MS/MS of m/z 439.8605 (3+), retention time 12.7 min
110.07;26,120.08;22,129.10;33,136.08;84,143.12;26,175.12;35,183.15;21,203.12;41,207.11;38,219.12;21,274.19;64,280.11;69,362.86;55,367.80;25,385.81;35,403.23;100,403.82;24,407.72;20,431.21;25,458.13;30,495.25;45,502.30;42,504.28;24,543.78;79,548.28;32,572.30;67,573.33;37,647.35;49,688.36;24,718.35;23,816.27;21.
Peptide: C[Carbamidomethyl]HC[Carbamidomethyl]ATDAVEVR
Confidence in the match: 0.99
Modifications: carbamidomethylation on C1 and carbamidomethylation on C3
Monoisotopic mass: 1316.5602 Da
Intensity explained: 31%
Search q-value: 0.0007
Peak identities:
- 110.07: immonium H
- 175.12: y1
- 274.19: y2
- 403.23: y3
- 458.13: b3
- 502.30: y4
- 573.33: y5
- 688.36: y6
- 816.27: b7

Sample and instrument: Conditions of this sample: material: biological traces on historical clothing; extract: SDS-PAGE single band, trypsin digest. Digestion was done with trypsin. MS instrument: Orbitrap Astral.